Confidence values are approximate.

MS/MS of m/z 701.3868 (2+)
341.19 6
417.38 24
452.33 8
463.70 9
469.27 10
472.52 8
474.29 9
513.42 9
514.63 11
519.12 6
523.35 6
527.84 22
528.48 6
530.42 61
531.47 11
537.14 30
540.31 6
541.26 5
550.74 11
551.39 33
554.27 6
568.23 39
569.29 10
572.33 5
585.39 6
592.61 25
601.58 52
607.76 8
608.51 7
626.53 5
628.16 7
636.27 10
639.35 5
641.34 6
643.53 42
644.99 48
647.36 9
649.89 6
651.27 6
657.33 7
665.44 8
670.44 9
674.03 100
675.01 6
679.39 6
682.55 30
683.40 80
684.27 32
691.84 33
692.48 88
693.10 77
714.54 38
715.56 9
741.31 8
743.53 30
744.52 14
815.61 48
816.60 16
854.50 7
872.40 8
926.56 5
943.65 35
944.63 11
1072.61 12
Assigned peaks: y3 at 417.38, y4 at 530.42, y5 at 643.53, y6 at 714.54, y7 at 815.61, y8 at 943.65, y8^2 at 472.52, y9 at 1072.61, y9^2 at 537.14, y10^2 at 601.58, y11^2 at 644.99, b8 at 872.40, y4-NH3 at 513.42, y5-NH3 at 626.53, y8-NH3 at 926.56, y9-H2O^2 at 527.84, b6-H2O at 670.44, b8-H2O at 854.50, precursor-H2O^2 at 692.48, y4 13C at 531.47, y6 13C at 715.56, y7 13C at 816.60, y8 13C at 944.63
Sequences that fit:
- LSEEQTAILNKR - 0.99
Modified residues: none
Formula: C59H104N18O21
Calculated monoisotopic mass: 1400.7623 Da
Mass error: -2.3 ppm
Bond coverage: 9 of 11
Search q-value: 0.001
Neutral mass: 1400.759 Da

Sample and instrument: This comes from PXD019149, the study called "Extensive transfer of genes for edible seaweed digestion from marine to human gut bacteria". In terms of species, the sample is from Bacteroides thetaiotaomicron. Sample conditions: strain: 3731. Cleavage enzyme: trypsin. Acquisition instrument: LTQ Orbitrap Classic. Fragment tolerance: 0.5 m/z.